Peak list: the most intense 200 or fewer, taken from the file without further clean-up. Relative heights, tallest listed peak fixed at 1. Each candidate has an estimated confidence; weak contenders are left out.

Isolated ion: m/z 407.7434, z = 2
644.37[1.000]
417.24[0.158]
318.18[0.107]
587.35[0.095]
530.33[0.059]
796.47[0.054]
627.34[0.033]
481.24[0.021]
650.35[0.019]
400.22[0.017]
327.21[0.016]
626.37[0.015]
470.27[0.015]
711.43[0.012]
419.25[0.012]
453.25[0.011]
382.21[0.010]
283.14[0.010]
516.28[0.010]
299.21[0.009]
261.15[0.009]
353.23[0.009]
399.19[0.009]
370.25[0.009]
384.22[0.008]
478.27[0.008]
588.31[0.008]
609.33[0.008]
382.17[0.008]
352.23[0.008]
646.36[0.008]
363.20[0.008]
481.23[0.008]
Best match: GLGGIVGNK 0.99
Chemical formula: C35H63N11O11
Theoretical neutral mass: 813.4709 Da
Precursor mass error: +1.7 ppm
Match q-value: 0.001
Precursor neutral mass: 813.472 Da
Stretches of unproven order: G1-L2, N8-K9
Peak annotations: y2 at 261.15; y3 at 318.18; y4 at 417.24; y5 at 530.33; y6 at 587.35; y7 at 644.37; y4-NH3 at 400.22; y7-NH3 at 627.34; int(IVGN) at 384.22

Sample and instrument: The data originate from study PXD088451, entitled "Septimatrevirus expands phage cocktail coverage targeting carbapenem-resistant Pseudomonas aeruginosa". Enzyme: trypsin. The instrument was timsTOF HT.